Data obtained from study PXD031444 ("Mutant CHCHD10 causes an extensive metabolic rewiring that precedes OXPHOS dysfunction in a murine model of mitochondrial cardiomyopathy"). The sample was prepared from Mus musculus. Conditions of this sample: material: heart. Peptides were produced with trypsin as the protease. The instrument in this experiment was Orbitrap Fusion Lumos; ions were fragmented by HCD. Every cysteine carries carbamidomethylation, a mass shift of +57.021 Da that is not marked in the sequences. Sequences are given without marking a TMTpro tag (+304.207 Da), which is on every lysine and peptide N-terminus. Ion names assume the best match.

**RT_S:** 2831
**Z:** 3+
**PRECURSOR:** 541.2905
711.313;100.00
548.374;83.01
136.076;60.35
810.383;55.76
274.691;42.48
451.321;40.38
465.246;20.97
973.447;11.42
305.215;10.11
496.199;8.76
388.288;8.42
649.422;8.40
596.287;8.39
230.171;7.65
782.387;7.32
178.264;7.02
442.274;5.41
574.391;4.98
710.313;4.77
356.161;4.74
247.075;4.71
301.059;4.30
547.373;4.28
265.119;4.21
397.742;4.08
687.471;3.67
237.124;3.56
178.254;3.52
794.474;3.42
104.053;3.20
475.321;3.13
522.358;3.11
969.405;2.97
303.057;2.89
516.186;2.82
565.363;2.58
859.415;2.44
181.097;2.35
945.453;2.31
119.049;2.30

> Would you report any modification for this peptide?
No modifications to list.

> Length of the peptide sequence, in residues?
8 residues in total.

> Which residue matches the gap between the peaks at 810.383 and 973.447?
Subtraction gives 163.064, which matches the residue mass of tyrosine (Y) (163.063).

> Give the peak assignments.
y1 +K 451.321, y2 +P 548.374, y2++ 274.691, y3 +T 649.422, b1 +C 465.246, b2 +M 596.287, b3 +D 711.313, b4 +V 810.383, b5 +Y 973.447, y4-H2O 794.474, y4-H2O++ 397.742, a4 782.387, a5 945.453, internal YT-CO 237.124, internal MD 247.075, internal YT 265.119, Imm-M 104.053, Imm-Y 136.076, cleaved tag 305.215

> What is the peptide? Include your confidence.
CMDVYTPK (99%)

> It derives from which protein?
Casein kinase II subunit beta (Csnk2b, P67871), residues 140 to 147; number of other genes with the same peptide: 1.